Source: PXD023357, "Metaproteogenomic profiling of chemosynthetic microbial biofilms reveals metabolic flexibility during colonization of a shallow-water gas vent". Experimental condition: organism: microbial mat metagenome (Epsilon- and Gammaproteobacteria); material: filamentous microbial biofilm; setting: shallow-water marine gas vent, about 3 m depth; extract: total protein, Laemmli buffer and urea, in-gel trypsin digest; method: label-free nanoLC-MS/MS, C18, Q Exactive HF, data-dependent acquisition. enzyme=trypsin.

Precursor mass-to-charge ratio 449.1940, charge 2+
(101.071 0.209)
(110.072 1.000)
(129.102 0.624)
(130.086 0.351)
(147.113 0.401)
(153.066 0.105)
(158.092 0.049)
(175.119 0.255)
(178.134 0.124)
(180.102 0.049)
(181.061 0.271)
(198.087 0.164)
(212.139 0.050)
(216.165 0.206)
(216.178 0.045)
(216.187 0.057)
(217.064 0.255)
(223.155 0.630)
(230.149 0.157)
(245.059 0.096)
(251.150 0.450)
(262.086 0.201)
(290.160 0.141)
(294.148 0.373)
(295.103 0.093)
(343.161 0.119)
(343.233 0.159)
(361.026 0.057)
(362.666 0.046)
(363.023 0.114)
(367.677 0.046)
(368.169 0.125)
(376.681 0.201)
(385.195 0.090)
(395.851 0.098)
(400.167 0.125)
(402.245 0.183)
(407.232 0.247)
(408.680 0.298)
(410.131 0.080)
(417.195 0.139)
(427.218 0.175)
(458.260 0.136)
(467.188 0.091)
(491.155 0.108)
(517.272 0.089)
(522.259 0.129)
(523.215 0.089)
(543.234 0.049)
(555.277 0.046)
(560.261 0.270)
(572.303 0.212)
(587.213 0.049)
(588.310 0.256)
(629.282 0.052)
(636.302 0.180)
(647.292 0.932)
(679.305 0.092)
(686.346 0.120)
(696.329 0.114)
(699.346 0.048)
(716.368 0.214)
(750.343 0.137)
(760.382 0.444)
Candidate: M(ox)NNDLM(ox)K
Match confidence: almost certain
Mods: oxidation on M1 and oxidation on M6
Chemical formula: C34H60N10O14S2
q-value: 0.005
Observed mass: 896.373 Da
Peaks accounted for:
129.102	y1-H2O
147.113	y1
294.148	y2
130.086	y1-NH3
407.232	y3
572.303	y5-CH4SO
262.086	b2
636.302	y5
198.087	b2-CH4SO
343.233	y3-CH4SO
230.149	y2-CH4SO
417.195	parent-CH4SO^2
750.343	y6
458.260	y4-CH4SO
522.259	y4
686.346	y6-CH4SO
491.155	b4
245.059	b2-NH3
587.213	b5-NH3